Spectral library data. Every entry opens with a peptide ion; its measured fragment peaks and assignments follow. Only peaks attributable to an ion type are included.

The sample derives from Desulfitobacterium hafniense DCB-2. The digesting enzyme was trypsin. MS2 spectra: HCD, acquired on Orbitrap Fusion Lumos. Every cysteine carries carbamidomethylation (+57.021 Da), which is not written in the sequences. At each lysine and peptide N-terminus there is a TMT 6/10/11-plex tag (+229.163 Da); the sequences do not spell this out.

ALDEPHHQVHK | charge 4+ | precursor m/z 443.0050
102.056: 8 E immonium, 110.072: 68 H immonium, 207.126: 6 int. PH-CO
230.172: 32 intact tag, 235.121: 16 int. PH, 247.132: 3 int. HH-CO
257.174: 25 y2²⁺, 266.127: 18 int. HQ, 273.215: 7 a1
275.127: 12 int. HH, 301.210: 19 b1, 338.868: 8 y6³⁺
362.225: 6 y4-NH3²⁺, 365.197: 7 int. HQV, 370.738: 2 y4²⁺
371.219: 4 y7³⁺, 372.181: 4 int. PHH, 376.280: 61 y1
386.301: 4 a2, 403.187: 3 int. HHQ, 414.296: 18 b2
439.268: 25 y5²⁺, 446.745: 6 b6²⁺, 455.219: 2 int. LDEP
500.241: 5 int. PHHQ, 502.257: 3 int. HHQV, 507.799: 10 y6²⁺
513.340: 46 y2, 515.275: 8 b7²⁺, 529.324: 100 b3
556.326: 4 y7²⁺, 579.305: 9 b8²⁺, 612.410: 22 y3
630.373: 14 a4, 658.368: 42 b4, 723.444: 4 y4-NH3
740.469: 10 y4, 755.421: 6 b5, 864.486: 6 a6
877.529: 4 y5, 892.481: 18 b6
Confidence: 99%

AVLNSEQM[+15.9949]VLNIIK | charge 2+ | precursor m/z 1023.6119
228.135: 8 int. LN, 230.171: 100 intact tag, 273.214: 29 a1
301.209: 86 b1, 372.283: 33 a2, 376.278: 81 y1
400.278: 90 b2, 485.368: 9 a3, 489.363: 50 y2
513.363: 47 b3, 599.412: 7 a4, 602.448: 24 y3
627.407: 43 b4, 686.444: 7 a5, 714.439: 21 b5
716.491: 32 y4, 815.488: 13 a6, 829.576: 27 y5
843.482: 37 b6, 928.645: 12 y6, 943.547: 13 a7
971.542: 40 b7, 991.612: 6 prec-CH4SO²⁺, 1011.682: 13 y7-CH4SO
1012.685: 14 y7-CH4SO iso1, 1054.579: 28 b8-CH4SO, 1055.583: 31 b8-CH4SO iso1
1118.578: 9 b8, 1119.581: 10 b8 iso1, 1139.741: 7 y8-CH4SO
1153.648: 20 b9-CH4SO, 1154.651: 26 b9-CH4SO iso1, 1217.647: 5 b9
1218.649: 6 b9 iso1, 1266.733: 12 b10-CH4SO, 1267.735: 17 b10-CH4SO iso1
1355.817: 5 y10-CH4SO, 1380.776: 7 b11-CH4SO
Confidence: 99%

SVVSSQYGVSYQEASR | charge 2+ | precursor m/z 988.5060
101.072: 6 Q immonium, 112.088: 6 R-NH3 immonium, 136.076: 26 Y immonium
158.093: 12 y1-NH3, 175.120: 32 y1, 230.171: 92 intact tag
245.126: 9 y2-NH3, 258.110: 14 int. QE, 262.153: 10 y2
289.209: 27 a1, 292.131: 8 int. QY, 316.164: 7 y3-NH3
317.204: 97 b1, 333.190: 29 y3, 361.152: 7 int. SQY-H2O
379.164: 8 int. SQY, 388.278: 48 a2, 398.262: 13 b2-H2O
416.273: 100 b2, 487.347: 19 a3, 508.206: 6 int. SYQE
515.343: 44 b3, 573.267: 8 y5-NH3, 574.379: 6 a4
590.293: 11 y5, 602.375: 23 b4, 661.412: 7 a5
689.407: 13 b5, 789.471: 12 a6, 817.467: 30 b6
840.389: 16 y7, 996.480: 16 y9, 1037.552: 30 b8
1108.623: 6 a9, 1136.629: 9 b9, 1137.624: 13 b9 iso1
1159.544: 14 y10, 1205.637: 6 b10-H2O, 1206.643: 9 b10-H2O iso1
1287.599: 7 y11, 1374.632: 8 y12, 1461.671: 15 y13
Confidence: 99%

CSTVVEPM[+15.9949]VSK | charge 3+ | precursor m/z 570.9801
102.056: 10 E immonium, 230.172: 84 intact tag, 362.208: 9 a1
371.739: 14 y5-CH4SO²⁺, 376.278: 34 y1, 390.203: 19 b1
403.738: 14 y5²⁺, 463.311: 95 y2, 477.236: 21 b2
550.289: 21 a3, 560.273: 23 b3-H2O, 562.380: 65 y3
578.284: 87 b3, 645.417: 35 y4-CH4SO, 649.358: 29 a4
659.342: 17 b4-H2O, 677.353: 100 b4, 709.416: 10 y4
742.470: 33 y5-CH4SO, 776.421: 52 b5, 877.470: 9 a6
905.464: 40 b6, 918.490: 29 y6-NH3
Confidence: 99%